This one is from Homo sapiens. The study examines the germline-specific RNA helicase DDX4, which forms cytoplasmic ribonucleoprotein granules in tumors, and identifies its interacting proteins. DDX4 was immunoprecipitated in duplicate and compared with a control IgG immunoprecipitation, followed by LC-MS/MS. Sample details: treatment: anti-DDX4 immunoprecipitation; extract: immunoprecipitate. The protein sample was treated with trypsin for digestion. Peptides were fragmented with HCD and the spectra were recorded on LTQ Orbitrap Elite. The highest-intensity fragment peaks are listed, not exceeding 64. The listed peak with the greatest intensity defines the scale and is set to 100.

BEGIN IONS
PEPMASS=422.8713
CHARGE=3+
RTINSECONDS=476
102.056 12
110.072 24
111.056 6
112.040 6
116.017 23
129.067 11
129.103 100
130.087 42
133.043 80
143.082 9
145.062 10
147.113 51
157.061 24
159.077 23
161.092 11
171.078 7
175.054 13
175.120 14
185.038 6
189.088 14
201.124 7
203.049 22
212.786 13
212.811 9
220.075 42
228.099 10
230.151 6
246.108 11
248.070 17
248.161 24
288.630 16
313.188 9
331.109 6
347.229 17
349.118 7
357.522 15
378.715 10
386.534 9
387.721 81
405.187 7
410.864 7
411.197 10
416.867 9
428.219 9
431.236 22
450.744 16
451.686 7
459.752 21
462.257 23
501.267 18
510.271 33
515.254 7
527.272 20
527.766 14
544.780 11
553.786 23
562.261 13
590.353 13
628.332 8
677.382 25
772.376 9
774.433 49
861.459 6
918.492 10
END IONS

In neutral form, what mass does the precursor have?
A neutral mass of 1265.592 Da follows from (m/z − 1.00728) × 3.

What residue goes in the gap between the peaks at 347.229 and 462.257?
The separation is 115.028, consistent with aspartate (D) at residue mass 115.027.

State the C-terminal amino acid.
Lysine, i.e. K.

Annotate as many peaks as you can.
147.113: y1; 248.161: y2; 347.229: y3; 462.257: y4; 590.353: y5; 677.382: y6; 774.433: y7; 387.721: y7++; 861.459: y8; 431.236: y8++; 918.492: y9; 459.752: y9++; 510.271: y10++; 553.786: y11++; 248.070: b2; 349.118: b3; 129.103: y1-H2O; 130.087: y1-NH3; 230.151: y2-H2O; 378.715: y7-H2O++; 450.744: y9-H2O++; 501.267: y10-H2O++; 544.780: y11-H2O++; 331.109: b3-H2O; 451.686: b9-H2O++; 133.043: a1; 220.075: a2; 416.867: prec-H2O+++; 145.062: GS internal; 159.077: TG internal; 161.092: ST-CO internal; 171.078: ST-H2O internal; 189.088: ST internal; 201.124: VT internal; 228.099: STG-H2O internal; 246.108: STG internal; 313.188: PSK internal; 628.332: PSKDVT internal

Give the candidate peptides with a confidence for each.
C(+57.02)STGSPSKDVTK (0.99)

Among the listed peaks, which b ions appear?
b2 and b3.

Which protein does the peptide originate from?
Centrosomal protein of 170 kDa (CEP170, Q5SW79), residues 967 to 978.

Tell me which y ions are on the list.
y1, y2, y3, y4, y5, y6, y7, y8, y9, y10 and y11.